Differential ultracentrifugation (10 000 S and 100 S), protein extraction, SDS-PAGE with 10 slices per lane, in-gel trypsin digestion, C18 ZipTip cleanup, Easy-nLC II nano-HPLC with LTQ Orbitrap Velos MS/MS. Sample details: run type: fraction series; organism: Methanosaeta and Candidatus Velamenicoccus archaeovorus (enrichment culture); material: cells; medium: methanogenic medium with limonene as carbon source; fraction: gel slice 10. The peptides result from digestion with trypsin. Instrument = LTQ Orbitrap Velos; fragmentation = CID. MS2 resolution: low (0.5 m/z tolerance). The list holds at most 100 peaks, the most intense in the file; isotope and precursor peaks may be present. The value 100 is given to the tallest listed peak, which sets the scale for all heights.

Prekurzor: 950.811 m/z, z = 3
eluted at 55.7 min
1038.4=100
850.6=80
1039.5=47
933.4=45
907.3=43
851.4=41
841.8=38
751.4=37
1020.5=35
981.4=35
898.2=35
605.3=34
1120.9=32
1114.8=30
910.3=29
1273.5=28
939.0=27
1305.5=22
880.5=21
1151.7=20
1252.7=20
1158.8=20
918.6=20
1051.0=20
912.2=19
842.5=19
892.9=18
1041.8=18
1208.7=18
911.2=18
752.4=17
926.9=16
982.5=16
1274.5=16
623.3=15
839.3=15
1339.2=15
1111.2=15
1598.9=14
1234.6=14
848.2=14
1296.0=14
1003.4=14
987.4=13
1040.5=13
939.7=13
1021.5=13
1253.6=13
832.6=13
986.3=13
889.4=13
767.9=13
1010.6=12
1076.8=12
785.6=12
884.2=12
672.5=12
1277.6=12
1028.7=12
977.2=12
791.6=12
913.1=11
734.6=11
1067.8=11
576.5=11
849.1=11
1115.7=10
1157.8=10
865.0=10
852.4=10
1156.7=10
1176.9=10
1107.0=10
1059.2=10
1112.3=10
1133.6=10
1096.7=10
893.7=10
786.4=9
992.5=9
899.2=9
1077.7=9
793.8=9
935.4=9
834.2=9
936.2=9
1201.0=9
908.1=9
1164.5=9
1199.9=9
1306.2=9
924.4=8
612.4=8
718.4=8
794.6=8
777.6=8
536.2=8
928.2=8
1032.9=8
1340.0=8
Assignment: LQEQLSESIKPTMITIGTEQSTEMR
Reliability: 99%
Lower-ranked matches: none in contention
Modified residues: none | Chemical formula: C119H204N32O44S2 | Cleavages seen: 14 of 24 | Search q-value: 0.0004
Peak identities: 576.5 -> y10 2+, 612.4 -> b5, 623.3 -> y5, 751.4 -> y6, 752.4 -> y6 isotope, 841.8 -> b15-H2O 2+, 848.2 -> y15 2+, 850.6 -> b15 2+, 880.5 -> y7, 898.2 -> b16-H2O 2+, 907.3 -> b16 2+, 912.2 -> y16 2+, 981.4 -> y8, 982.5 -> y8 isotope, 986.3 -> b18 2+, 1010.6 -> b9-H2O, 1020.5 -> y9-H2O, 1028.7 -> b9, 1038.4 -> y9, 1039.5 -> y9 isotope, 1076.8 -> y19 2+, 1114.8 -> b20 2+, 1133.6 -> y10-H2O, 1151.7 -> y10, 1156.7 -> b10, 1176.9 -> y21 2+, 1208.7 -> b22 2+, 1252.7 -> y11, 1253.6 -> y11 isotope, 1305.5 -> y23 2+, 1598.9 -> b14